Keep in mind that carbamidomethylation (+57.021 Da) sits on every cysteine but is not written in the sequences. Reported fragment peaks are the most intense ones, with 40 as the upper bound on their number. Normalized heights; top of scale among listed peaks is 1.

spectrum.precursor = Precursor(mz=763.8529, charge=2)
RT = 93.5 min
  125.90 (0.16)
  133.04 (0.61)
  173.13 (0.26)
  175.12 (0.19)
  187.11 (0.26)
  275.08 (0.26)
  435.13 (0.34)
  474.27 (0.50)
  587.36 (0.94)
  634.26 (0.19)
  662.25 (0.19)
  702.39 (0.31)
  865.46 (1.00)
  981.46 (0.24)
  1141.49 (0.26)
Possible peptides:
1) (-17.03)-QYCNIYDIGNKR - 99%
PTMs: cyclisation to pyroglutamate on the N-terminus
Mass error: -4.7 ppm
Matched intensity: 76%
Bond coverage: 6 of 11
Taxon: Caenorhabditis elegans
Neutral mass: 1525.691 Da
Order not fixed by the main ion series: Q1-C3, N4-I5, G9-K11
Fragment matches:
133.04  immonium C(cam)
175.12  y1
275.08  int CN
435.13  b3
474.27  y4
587.36  y5
662.25  b5
702.39  y6
865.46  y7

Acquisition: Sample origin: Caenorhabditis elegans. The sample: material: whole animals, neuronal proteins labelled by TurboID; genotype: pan-neuronal pkc-1(A160E) gain of function; pan-neuronal TurboID; time: young adult; extract: streptavidin-enriched proteins, total peptides. Digestion was done with trypsin. Instrument and fragmentation method: Q Exactive HF, HCD.